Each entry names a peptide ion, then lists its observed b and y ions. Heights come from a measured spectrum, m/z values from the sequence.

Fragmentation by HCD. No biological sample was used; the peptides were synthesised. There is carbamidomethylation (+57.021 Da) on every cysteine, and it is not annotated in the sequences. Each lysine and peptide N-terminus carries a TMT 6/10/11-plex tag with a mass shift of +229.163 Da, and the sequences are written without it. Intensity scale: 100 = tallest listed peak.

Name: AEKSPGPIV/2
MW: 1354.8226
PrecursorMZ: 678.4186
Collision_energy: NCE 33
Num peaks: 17
231.170 2 y2
301.207 7 b1
328.223 8 y3
385.245 2 y4
430.250 9 b2
437.774 26 b4++
482.297 19 y5
486.300 2 b5++
514.811 45 b6++
563.337 16 b7++
569.329 4 y6
619.879 100 b8++
787.508 4 b3
874.540 9 b4
926.587 3 y7
1028.614 4 b6
1055.630 3 y8

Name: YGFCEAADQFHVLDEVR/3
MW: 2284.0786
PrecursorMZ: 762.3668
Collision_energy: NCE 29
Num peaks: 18
175.119 17 y1
274.187 85 y2
403.230 21 y3
434.238 49 y7++
631.341 63 y5
730.409 100 y6
778.346 73 b11++
827.880 47 b12++
867.468 64 y7
884.422 20 b13++
886.397 38 b5
941.935 44 b14++
1006.456 79 b15++
1014.537 36 y8
1028.471 16 b7
1143.498 62 b8
1271.556 19 b9
1418.625 16 b10

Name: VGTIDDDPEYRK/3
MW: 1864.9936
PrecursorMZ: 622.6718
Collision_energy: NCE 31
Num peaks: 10
329.239 2 b1
348.224 10 y3++
376.276 1 y1
461.271 100 y5++
518.785 10 y6++
576.298 4 y7++
715.419 4 b5
769.388 2 y11++
830.446 7 b6
945.473 32 b7

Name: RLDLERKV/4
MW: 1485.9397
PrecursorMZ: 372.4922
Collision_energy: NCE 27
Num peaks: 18
118.086 5 y1
193.639 9 b1++
250.181 1 b2++
291.862 1 y5+++
307.695 93 b3++
316.226 15 y3++
330.204 1 y6+++
338.208 16 b6+++
364.237 10 b4++
367.899 2 y7+++
380.748 22 y4++
386.271 2 b1
428.758 22 b5++
437.290 100 y5++
475.344 11 y2
494.803 24 y6++
506.809 2 b6++
551.345 6 y7++

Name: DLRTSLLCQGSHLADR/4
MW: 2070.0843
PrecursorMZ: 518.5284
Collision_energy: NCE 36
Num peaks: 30
175.119 81 y1
290.146 7 y2
306.167 41 y5++
307.695 9 b3++
345.197 89 b1
349.683 6 y6++
358.219 3 b4++
361.183 65 y3
378.193 10 y7++
401.735 8 b5++
458.281 47 b2
474.267 100 y4
514.819 70 b7++
522.238 9 y9++
533.282 16 b12+++
576.305 45 y15+++
578.780 7 y10++
594.834 40 b8++
611.326 43 y5
614.382 6 b3
632.998 10 b15+++
658.863 20 b9++
687.374 57 b10++
698.358 22 y6
730.890 64 b11++
755.379 38 y7
799.420 7 b12++
883.438 12 y8
915.546 4 b6
1043.469 9 y9

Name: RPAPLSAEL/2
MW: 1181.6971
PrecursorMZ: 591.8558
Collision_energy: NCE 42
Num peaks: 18
132.102 22 y1
261.145 4 y2
326.211 36 b4++
332.182 1 y3
382.753 34 b5++
386.271 28 b1
426.269 100 b6++
461.787 39 b7++
483.324 2 b2
526.309 32 b8++
554.361 9 b3
629.350 4 y6
651.414 4 b4
764.498 9 b5
797.440 2 y8
851.530 18 b6
922.567 8 b7
1051.610 4 b8

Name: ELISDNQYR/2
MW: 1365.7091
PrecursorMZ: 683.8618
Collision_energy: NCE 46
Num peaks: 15
175.119 100 y1
338.182 10 y2
348.159 2 y5++
359.213 93 b1
466.241 11 y3
472.297 90 b2
580.284 39 y4
585.381 29 b3
672.413 9 b4
695.311 3 y5
782.343 3 y6
787.440 31 b5
895.427 4 y7
901.483 7 b6
1008.511 4 y8

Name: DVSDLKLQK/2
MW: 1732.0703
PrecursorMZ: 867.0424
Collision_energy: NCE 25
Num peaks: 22
345.197 10 b1
376.276 20 y1
444.266 8 b2
504.334 9 y2
531.298 4 b3
544.384 56 y5++
558.837 2 b6++
601.897 3 y6++
615.379 2 b7++
617.418 10 y3
645.413 3 y7++
646.325 44 b4
679.408 11 b8++
694.948 100 y8++
759.409 7 b5
974.676 7 y4
1087.760 39 y5
1116.667 10 b6
1202.787 6 y6
1229.751 8 b7
1289.819 10 y7
1388.888 6 y8

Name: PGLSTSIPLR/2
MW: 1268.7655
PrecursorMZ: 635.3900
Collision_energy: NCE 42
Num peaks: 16
175.119 100 y1
288.203 3 y2
384.244 23 b2
385.256 41 y3
497.328 26 b3
498.340 14 y4
584.361 15 b4
585.372 10 y5
685.408 25 b5
686.420 14 y6
772.440 65 b6
773.452 40 y7
885.524 21 b7
886.536 12 y8
943.557 12 y9
982.577 3 b8

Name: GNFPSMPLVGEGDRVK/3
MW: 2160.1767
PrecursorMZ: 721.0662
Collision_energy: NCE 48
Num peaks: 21
287.192 45 b1
316.226 14 y3++
376.276 54 y1
401.235 100 b2
402.250 19 y5++
475.344 22 y2
495.283 1 y7++
548.303 67 b3
601.359 1 y9++
631.445 13 y3
645.356 7 b4
649.885 5 y10++
732.388 36 b5
803.494 6 y5
863.428 13 b6
932.536 1 y6
989.558 7 y7
1073.565 1 b8
1088.626 4 y8
1201.710 2 y9
1298.763 6 y10